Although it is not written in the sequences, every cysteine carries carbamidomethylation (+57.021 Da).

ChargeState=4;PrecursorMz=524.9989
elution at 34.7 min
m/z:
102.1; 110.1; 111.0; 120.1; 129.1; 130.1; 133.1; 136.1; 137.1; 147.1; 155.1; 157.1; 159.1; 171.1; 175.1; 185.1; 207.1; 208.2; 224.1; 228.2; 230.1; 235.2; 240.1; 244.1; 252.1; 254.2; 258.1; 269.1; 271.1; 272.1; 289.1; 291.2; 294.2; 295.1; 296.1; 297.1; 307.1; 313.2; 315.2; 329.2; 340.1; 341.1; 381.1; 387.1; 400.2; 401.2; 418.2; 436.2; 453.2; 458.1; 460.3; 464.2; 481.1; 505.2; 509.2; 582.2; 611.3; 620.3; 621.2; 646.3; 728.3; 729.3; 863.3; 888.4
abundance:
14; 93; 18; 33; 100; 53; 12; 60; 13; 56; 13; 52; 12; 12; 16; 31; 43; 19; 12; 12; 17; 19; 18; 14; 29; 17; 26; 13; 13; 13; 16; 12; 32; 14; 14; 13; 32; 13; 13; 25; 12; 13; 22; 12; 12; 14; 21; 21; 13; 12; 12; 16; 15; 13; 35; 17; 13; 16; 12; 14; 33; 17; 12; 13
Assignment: KCYGPSATSEKCPGNALEK (prob. 0.90)
Mods: only the fixed ones
Elemental formula: C87H141N25O31S2
Monoisotopic mass: 2095.9667 Da
Backbone bonds with an ion: 5 of 18
Fragment assignments:
129.1 → y1-H2O
136.1 → immonium Y
147.1 → y1
258.1 → y2-H2O
271.1 → b2-H2O
289.1 → b2
460.3 → y4
509.2 → b4 or y9++
728.3 → y7
729.3 → y7 iso1
888.4 → y8

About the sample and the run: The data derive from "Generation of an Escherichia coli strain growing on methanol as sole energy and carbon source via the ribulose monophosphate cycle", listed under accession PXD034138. organism=Escherichia coli. The study compares the proteome of an ancestral methanol-dependent Escherichia coli strain (BW25113 ΔfrmA ΔtpiA expressing mdh, hps and phi) grown on methanol plus pyruvate with that of an evolved synthetic methylotroph grown on methanol alone. Five biological replicate cultures per strain were harvested at mid-exponential phase and analysed by label-free proteomics. Recorded for this sample: material: cells. Enzyme used for proteolysis: trypsin. Instrument: Orbitrap Fusion Lumos. MS2 resolution: low (0.5 m/z tolerance).